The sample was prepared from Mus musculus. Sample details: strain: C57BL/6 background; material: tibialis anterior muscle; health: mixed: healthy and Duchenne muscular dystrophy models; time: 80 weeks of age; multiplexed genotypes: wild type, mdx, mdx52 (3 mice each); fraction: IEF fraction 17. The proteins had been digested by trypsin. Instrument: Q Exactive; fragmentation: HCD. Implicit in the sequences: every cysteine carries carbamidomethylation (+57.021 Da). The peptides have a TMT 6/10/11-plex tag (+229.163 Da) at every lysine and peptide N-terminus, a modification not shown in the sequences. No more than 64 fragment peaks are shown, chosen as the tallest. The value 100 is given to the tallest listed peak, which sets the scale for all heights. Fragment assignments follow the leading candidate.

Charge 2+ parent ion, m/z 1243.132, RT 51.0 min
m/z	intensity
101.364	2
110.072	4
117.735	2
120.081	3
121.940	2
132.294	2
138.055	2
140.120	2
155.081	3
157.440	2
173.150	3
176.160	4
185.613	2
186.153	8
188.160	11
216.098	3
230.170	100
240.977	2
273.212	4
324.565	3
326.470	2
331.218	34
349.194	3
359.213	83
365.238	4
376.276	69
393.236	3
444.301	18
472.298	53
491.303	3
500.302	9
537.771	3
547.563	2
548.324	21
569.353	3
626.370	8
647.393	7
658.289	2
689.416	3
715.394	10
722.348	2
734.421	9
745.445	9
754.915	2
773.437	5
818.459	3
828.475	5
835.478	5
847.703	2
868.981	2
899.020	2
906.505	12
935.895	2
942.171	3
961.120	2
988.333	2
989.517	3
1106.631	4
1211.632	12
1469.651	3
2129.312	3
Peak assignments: immonium F (120.081), internal PG (155.081), intact tag (230.170), a(1)+ (331.218), b(1)+ (359.213), y(1)+ (376.276), a(2)+ (444.301), b(2)+ (472.298), y(2)+ (491.303), y(3)+ (548.324), b(3)+ (569.353), b(4)+ (626.370), y(4)+ (647.393), y(5)+ (734.421), a(5)+ (745.445), b(5)+ (773.437), y(6)-NH3+ (818.459), y(6)+ (835.478), y(7)+ (906.505), b(7)+ (989.517), y(9)+ (1106.631)
Proposed peptides:
1) ELPGFSEGM[Oxidation]GESLATSVGDK (99%)
Mods: oxidation on M9
Formula: C101[13C]8H175N23[15N]2O38S
Species: Mus musculus
Order taken from the database: S6-E7, G8-E11, S12-L13